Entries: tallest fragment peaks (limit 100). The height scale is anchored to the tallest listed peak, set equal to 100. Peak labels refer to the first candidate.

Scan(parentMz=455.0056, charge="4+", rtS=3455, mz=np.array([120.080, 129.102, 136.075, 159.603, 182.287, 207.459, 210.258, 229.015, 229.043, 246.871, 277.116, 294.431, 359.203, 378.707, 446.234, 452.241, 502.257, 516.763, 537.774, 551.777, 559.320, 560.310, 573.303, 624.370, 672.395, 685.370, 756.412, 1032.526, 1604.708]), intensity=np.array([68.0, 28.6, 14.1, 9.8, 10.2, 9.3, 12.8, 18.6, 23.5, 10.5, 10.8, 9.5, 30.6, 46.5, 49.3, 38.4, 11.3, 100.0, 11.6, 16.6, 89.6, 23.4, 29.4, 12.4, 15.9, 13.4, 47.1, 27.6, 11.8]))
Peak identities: b9^2 = 516.763, y5 = 559.320, imm(F) = 120.080, y4 = 446.234, b7 = 756.412, b7^2 = 378.707, b8^2 = 452.241, y3 = 359.203, b10^2 = 573.303, b9 = 1032.526, y6 = 672.395, b6 = 685.370, int(FE) = 277.116
What it could be: {"(cam)-KRASGQAFELILSPRS": "25%", "K(cam)RASGQAFELILSPRS": "15%"}
The site of the modification is ambiguous.

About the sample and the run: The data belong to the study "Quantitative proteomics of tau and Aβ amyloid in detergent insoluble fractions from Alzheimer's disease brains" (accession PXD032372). Origin (species): Homo sapiens. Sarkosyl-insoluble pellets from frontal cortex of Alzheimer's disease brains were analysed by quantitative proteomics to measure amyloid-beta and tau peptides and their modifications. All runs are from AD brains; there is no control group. 1% sarkosyl extraction of frontal cortex, 100,000g pellet, trypsin or Lys-N digestion, stable isotope labelled standards, label-free LC-MS/MS on Orbitrap. Conditions of this sample: material: frontal cortex; clinical group: Alzheimer's disease. Cleavage enzyme: Lys-N. The peptide ions were fragmented by HCD; the mass spectrometer was Orbitrap Eclipse.